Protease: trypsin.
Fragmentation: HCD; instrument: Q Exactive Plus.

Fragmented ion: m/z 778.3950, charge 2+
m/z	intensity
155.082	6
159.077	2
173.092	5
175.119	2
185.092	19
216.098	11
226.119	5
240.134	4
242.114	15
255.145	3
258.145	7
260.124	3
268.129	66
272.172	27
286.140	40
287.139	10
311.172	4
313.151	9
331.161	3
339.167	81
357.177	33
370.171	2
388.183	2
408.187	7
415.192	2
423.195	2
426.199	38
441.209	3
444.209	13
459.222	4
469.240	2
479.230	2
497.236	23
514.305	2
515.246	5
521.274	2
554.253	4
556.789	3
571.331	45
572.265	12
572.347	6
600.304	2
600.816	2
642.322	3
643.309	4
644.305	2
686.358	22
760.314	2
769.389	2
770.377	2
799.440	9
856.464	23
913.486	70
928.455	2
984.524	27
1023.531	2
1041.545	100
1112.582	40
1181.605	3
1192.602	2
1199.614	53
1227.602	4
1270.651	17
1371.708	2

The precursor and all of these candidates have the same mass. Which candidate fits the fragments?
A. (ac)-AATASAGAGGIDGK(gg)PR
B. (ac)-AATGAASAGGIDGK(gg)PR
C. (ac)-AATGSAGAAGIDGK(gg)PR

A; (ac)-AATASAGAGGIDGK(gg)PR. Ion types: b and y; matched: 24 for A, 15 for B and 11 for C.

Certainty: 0.99
Assigned peaks: 1041.545 -> y(10); 339.167 -> b(4)-H2O; 913.486 -> y(8); 268.129 -> b(3)-H2O; 1199.614 -> y(12); 571.331 -> y(4); 1112.582 -> y(11); 286.140 -> b(3); 426.199 -> b(5)-H2O; 357.177 -> b(4); 984.524 -> y(9); 272.172 -> y(2); 856.464 -> y(7); 497.236 -> b(6)-H2O; 686.358 -> y(5); 185.092 -> b(2); 1270.651 -> y(13); 242.114 -> internal TAS-H2O; 444.209 -> b(5); 572.265 -> b(7); 216.098 -> internal SAG; 799.440 -> y(6); 258.145 -> a(3); 155.082 -> internal AT-H2O; 515.246 -> b(6); 173.092 -> internal AT; 554.253 -> b(7)-H2O; 643.309 -> b(8); 331.161 -> internal ATAS; 260.124 -> internal TAS; 1181.605 -> y(12)-H2O; 255.145 -> y(2)-NH3; 556.789 -> y(11)^2+; 769.389 -> p-H2O^2+; 415.192 -> internal DGK(gg); 1371.708 -> y(14); 514.305 -> y(3); 175.119 -> y(1); 1023.531 -> y(10)-H2O; 521.274 -> y(10)^2+; 600.304 -> y(12)^2+; 159.077 -> internal AS